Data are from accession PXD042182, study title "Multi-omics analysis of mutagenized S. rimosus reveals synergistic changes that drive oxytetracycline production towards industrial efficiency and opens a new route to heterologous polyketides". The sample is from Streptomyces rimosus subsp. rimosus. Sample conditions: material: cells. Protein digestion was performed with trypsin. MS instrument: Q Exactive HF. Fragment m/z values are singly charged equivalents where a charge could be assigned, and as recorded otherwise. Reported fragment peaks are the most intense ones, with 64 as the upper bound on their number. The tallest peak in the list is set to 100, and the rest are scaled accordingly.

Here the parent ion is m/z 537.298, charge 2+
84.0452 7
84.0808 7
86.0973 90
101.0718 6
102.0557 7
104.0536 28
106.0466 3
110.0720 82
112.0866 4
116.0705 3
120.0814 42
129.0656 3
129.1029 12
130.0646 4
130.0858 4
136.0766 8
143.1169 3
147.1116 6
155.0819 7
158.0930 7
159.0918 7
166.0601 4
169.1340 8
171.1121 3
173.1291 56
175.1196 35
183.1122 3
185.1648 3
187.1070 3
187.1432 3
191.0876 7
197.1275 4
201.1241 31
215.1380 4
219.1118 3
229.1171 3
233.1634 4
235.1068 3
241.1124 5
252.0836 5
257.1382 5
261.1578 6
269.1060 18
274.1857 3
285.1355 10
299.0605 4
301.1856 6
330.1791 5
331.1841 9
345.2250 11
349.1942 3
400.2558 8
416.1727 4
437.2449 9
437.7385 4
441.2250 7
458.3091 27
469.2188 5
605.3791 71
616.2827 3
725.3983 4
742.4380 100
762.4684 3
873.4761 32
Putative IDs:
1) SLMHFLGLR [0.99]
Explained intensity: 78% | Protein match: Flavin-dependent thymidylate synthase (thyX, A0ABY3YYY9) | Position in protein: 216-224 | Order not shown by the fragments: S1-L2, G7-L8
Fragment annotation:
imm(L/I)	86.0973
imm(M)	104.0536
imm(H)	110.0720
imm(R-NH3)	112.0866
imm(F)	120.0814
internal LG-CO	143.1169
y1-NH3	158.0930
internal LG	171.1121
a2	173.1291
y1	175.1196
b2-H2O	183.1122
b2	201.1241
internal FL-CO	233.1634
internal MH-CO	241.1124
internal HF-CO	257.1382
internal FL	261.1578
internal MH	269.1060
internal HF	285.1355
y3	345.2250
internal MHF	416.1727
y7++	437.2449
y4	458.3091
b4	469.2188
y5	605.3791
y6	742.4380
y7	873.4761